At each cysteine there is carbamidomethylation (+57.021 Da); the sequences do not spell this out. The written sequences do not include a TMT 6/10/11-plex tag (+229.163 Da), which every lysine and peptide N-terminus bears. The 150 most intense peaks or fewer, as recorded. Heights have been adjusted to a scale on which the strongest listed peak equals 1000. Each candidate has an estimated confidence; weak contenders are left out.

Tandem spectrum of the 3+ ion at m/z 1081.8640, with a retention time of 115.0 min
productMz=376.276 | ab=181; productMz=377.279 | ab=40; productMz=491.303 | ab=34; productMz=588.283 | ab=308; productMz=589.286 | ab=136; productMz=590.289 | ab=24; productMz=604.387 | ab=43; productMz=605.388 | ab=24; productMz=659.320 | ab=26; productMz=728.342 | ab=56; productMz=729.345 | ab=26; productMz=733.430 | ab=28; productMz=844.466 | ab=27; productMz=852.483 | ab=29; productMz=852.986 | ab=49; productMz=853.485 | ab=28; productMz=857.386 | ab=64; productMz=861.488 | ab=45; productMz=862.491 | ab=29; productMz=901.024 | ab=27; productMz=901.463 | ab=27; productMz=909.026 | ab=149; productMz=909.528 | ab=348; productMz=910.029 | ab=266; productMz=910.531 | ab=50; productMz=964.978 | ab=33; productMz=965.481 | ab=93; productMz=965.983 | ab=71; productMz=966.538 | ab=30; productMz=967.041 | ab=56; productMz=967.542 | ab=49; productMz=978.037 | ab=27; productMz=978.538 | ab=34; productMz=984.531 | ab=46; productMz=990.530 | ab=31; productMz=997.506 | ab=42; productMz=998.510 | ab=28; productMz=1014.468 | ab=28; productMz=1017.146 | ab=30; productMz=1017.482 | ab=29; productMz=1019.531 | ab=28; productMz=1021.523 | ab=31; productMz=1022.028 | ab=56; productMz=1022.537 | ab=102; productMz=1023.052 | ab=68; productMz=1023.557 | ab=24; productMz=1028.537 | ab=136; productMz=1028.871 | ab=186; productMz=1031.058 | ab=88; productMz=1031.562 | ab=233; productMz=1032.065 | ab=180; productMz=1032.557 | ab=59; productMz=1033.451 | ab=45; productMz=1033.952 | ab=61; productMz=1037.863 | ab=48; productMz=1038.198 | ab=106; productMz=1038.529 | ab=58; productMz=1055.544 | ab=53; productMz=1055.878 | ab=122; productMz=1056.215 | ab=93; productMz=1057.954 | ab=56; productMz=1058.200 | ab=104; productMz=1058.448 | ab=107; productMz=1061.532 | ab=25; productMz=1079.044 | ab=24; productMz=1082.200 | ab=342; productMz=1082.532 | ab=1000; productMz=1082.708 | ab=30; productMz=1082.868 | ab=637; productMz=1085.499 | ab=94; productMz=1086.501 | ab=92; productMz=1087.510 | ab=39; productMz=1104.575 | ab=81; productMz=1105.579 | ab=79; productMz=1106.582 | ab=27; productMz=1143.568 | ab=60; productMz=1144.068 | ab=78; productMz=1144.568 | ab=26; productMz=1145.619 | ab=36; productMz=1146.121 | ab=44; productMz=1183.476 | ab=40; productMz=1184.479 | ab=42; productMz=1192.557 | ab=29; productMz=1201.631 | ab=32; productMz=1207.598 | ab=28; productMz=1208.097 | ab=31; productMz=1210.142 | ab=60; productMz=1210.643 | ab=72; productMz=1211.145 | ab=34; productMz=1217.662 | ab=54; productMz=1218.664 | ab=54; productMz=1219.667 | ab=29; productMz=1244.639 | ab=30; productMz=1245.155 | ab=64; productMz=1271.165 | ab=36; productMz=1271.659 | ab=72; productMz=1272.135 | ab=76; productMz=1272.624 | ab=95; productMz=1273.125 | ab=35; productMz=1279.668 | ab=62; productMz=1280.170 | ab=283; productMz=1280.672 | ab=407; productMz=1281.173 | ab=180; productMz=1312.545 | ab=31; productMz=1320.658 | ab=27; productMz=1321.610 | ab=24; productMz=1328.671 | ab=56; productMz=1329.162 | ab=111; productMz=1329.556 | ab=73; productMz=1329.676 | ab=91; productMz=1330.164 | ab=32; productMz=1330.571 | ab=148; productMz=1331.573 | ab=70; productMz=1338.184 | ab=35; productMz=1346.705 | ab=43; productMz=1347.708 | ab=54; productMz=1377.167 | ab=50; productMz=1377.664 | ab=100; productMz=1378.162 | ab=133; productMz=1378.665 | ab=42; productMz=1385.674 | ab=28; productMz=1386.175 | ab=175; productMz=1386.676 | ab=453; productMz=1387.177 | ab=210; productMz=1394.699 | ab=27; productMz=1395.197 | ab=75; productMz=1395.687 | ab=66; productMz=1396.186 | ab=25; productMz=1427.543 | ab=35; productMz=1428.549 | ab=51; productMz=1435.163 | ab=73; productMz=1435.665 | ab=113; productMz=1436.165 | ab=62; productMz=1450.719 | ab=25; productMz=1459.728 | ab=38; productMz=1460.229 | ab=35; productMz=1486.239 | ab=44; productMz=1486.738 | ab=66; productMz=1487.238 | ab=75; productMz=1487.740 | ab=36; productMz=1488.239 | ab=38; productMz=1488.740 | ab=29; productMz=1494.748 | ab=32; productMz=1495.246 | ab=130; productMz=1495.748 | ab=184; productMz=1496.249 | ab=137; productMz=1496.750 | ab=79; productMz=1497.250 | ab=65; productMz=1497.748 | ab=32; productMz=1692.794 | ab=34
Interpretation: ENDAS(ph)EIDEDIKEINEQEIDK
How sure: 99%
Chemical formula: C125[13C]12H223N29[15N]3O55P | Calculated monoisotopic mass: 3242.5688 Da | Backbone bonds with an ion: 16 of 20 | Protein: Uncharacterized protein (PF3D7_0703200, Q8IC38) | Protein's organism: Plasmodium falciparum | Measured neutral mass: 3242.570 Da | Order not fixed by the main ion series: E1-N2, S5-D8
Explained peaks:
y1	376.276
y2	491.303
y3	604.387
y4	733.430
y5	861.488
y6	990.530
y7	1104.575
y8	1217.662
y9	1346.705
y10^2+	852.483
y11^2+	909.026
y12^2+	966.538
y13^2+	1031.058
y19^2+	1386.175
b3	588.283
b4	659.320
b8	1183.476
b10	1427.543
y5-17	844.466
y18-98^2+	1279.668
y19-17^2+	1377.664
b5-98	728.342
b6-98	857.386
b8-98	1085.499
b10-98	1329.556
b13-98^2+	964.978
b14-98^2+	1021.523
b20-98^2+	1385.674
y1 isotope	377.279
b3 isotope	589.286
b3 2nd isotope	590.289
y3 isotope	605.388
b5-98 isotope	729.345
y10^2+ isotope	852.986
y10^2+ 2nd isotope	853.485
y5 isotope	862.491
y12^2+ isotope	967.041
y12^2+ 2nd isotope	967.542
b14-98^2+ isotope	1022.028
b14-98^2+ 2nd isotope	1022.537
b8-98 isotope	1086.501
b8-98 2nd isotope	1087.510
y7 isotope	1105.579
y7 2nd isotope	1106.582
b8 isotope	1184.479
y8 isotope	1218.664
y8 2nd isotope	1219.667
y9 isotope	1347.708
y19-17^2+ isotope	1378.162
y19-17^2+ 2nd isotope	1378.665
y19^2+ isotope	1386.676
y19^2+ 2nd isotope	1387.177
b10 isotope	1428.549

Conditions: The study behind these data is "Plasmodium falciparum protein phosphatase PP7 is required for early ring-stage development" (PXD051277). The sample under study is from Plasmodium falciparum 3D7. Conditions of this sample: strain: 3D7 DiCre PP7-HA:loxP; material: schizonts (saponin-lysed parasite pellet); medium: RPMI 1640 with Albumax II in human erythrocytes; extract: SMOAC phosphopeptide enrichment, basic reversed-phase fractionation; tmt channels: vehicle (DMSO) vs rapamycin-induced PP7 disruption, 5 each; fraction: fraction 4. Protein cleavage by trypsin. Which instrument and fragmentation? Orbitrap Eclipse and CID.